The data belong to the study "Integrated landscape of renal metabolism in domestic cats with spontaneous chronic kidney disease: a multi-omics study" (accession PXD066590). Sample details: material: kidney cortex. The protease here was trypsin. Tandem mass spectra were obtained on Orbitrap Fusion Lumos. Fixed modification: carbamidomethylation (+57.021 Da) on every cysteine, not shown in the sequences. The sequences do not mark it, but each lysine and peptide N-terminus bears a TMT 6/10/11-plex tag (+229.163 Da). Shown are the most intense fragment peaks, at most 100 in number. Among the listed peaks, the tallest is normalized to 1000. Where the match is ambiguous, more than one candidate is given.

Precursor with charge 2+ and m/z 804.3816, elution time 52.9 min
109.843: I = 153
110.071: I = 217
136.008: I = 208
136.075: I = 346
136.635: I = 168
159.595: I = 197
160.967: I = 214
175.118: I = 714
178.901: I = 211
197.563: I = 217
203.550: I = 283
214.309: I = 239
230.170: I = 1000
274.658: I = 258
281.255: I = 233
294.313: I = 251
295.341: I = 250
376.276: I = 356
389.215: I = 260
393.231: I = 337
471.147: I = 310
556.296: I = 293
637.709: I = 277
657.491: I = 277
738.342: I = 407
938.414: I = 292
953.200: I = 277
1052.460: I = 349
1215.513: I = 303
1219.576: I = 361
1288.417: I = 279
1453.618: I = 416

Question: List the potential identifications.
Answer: YYNAEGYEVDR
Confidence: secure
Competing matches: none found

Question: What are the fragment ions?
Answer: 136.075 imm Y, 175.118 y1+, 230.170 whole tag, 389.215 y3+, 393.231 b1+, 556.296 b2+, 738.342 y6+, 938.414 y8+, 1052.460 y9+, 1215.513 y10+

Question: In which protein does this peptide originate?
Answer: ATP-binding cassette sub-family B member 6 (ABCB6, A0ABI7ZZ89), residues 467 to 477.